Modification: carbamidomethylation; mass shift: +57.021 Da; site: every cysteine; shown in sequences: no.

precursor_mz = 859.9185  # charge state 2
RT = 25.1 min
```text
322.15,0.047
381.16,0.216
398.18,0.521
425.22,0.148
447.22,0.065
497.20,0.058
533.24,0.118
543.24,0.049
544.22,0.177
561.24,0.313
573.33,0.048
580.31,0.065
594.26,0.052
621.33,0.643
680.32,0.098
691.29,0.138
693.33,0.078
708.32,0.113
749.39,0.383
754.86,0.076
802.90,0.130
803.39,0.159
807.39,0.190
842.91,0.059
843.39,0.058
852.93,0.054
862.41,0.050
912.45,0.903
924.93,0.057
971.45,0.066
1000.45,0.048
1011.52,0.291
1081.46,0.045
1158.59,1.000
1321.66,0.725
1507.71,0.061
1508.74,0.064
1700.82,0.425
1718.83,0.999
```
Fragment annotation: 621.33 [y(5)] | 749.39 [y(6) +Q] | 912.45 [y(7) +Y] | 1011.52 [y(8) +V] | 1158.59 [y(9) +F] | 1321.66 [y(10) +Y] | 1507.71 [y(11) +W] | 802.90 [y(12)++ +P] | 398.18 [b(3) +NPW] | 561.24 [b(4) +Y] | 708.32 [b(5) +F] | 807.39 [b(6) +V] | 543.24 [b(4)-H2O] | 544.22 [b(4)-NH3] | 691.29 [b(5)-NH3] | 1081.46 [b(8)-NH3] | 680.32 [a(5)] | 1718.83 [precursor] | 693.33 [int PWYFV] | 803.39 [y(12)++ isotope]
Shortlist: {"NPWYFVYQPVSYR": "near certain, 99%"}
Mods: none
Molecular formula: C85H111N19O20
Mass error: -1.6 ppm
Matched intensity: 80%
Cleavages seen: 8 of 12
Protein: Alpha-amylase (Poli38472_009036, A0A8K1CJT6)
Location: 475-487
Order not shown by the fragments: P9-R13

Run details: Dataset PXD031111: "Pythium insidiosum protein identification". The biological material was derived from Pythium sp. PV So7. Recorded for this sample: strain: Pi-S; material: cell-free culture filtrate; medium: Sabouraud dextrose broth; time: 7 days; treatment: 25 °C (ambient temperature). The proteins underwent trypsin digestion. Note that the instrument was Bruker Daltonics micrOTOF series.